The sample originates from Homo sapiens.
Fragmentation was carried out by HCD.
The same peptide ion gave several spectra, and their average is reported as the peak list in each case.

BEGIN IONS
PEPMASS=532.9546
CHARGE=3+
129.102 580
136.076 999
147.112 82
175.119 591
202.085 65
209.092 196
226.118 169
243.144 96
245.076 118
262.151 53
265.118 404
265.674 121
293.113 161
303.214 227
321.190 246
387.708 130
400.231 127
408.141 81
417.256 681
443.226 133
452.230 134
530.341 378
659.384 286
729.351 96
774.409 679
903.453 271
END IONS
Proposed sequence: FKVRYEDEINKR, probability 0.98
Monoisotopic mass: 1595.8420 Da
Matched intensity: 83%
Protein match: Keratin, type II cytoskeletal 75 (KRT75, O95678)
Location: 235-246
Taxon: Homo sapiens
Stretches of unproven order: F1-Y5
Fragment assignments:
| m/z | ion |
|---|---|
| 136.076 | immonium Y |
| 175.119 | y1 |
| 243.144 | NK internal |
| 245.076 | ED internal |
| 265.118 | YE-CO internal |
| 265.674 | y4++ |
| 293.113 | YE internal |
| 303.214 | y2 |
| 321.190 | y5-H2O++ |
| 387.708 | y6++ |
| 400.231 | y3-NH3 |
| 408.141 | YED internal |
| 417.256 | y3 |
| 443.226 | y7-H2O++ |
| 452.230 | y7++ |
| 530.341 | y4 |
| 659.384 | y5 |
| 774.409 | y6 |
| 903.453 | y7 |